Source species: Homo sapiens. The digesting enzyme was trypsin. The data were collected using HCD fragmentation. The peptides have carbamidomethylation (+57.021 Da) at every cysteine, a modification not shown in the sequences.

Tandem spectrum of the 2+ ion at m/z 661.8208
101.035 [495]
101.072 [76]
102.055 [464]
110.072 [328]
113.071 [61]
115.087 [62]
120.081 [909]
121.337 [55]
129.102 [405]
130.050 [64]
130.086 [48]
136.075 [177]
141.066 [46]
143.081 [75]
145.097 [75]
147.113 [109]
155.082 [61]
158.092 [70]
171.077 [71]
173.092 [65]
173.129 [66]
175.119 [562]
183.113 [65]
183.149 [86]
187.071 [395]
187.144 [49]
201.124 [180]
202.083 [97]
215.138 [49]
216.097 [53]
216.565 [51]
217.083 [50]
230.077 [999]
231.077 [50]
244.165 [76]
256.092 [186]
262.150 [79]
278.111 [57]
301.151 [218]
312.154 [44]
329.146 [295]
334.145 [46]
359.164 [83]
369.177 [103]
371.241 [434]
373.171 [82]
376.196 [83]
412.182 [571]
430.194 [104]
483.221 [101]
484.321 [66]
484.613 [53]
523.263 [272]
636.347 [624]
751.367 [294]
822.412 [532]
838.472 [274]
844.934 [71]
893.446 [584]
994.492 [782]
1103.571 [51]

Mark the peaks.
175.119 [y1 +R] | 262.150 [y2 +S] | 376.196 [y3 +N] | 523.263 [y4 +F] | 636.347 [y5 +L] | 751.367 [y6 +D] | 822.412 [y7 +A] | 893.446 [y8 +A] | 994.492 [y9 +T] | 101.035 [b1 +[Carbamyl]-G] | 230.077 [b2 +E] | 329.146 [b3 +V] | 430.194 [b4 +T] | 158.092 [y1-NH3] | 359.164 [y3-NH3] | 412.182 [b4-H2O] | 483.221 [b5-H2O] | 202.083 [a2] | 301.151 [a3] | 115.087 [int(AA-CO)] | 143.081 [int(AA)] | 145.097 [int(TA-CO)] | 155.082 [int(TA-H2O)] | 173.092 [int(TA)] | 173.129 [int(VT-CO)] | 183.113 [int(VT-H2O)] | 187.071 [int(AD)] | 201.124 [int(VT)] | 102.055 [Imm-E] | 120.081 [Imm-F]

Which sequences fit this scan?
[Carbamyl]-GEVTAADLFNSR (0.99)

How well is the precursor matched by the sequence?
Compared with the calculated m/z (661.8204), the error amounts to +0.6 ppm.

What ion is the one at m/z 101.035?
m/z 101.035 is identified as b1, representing the first residue (G), charge 1+.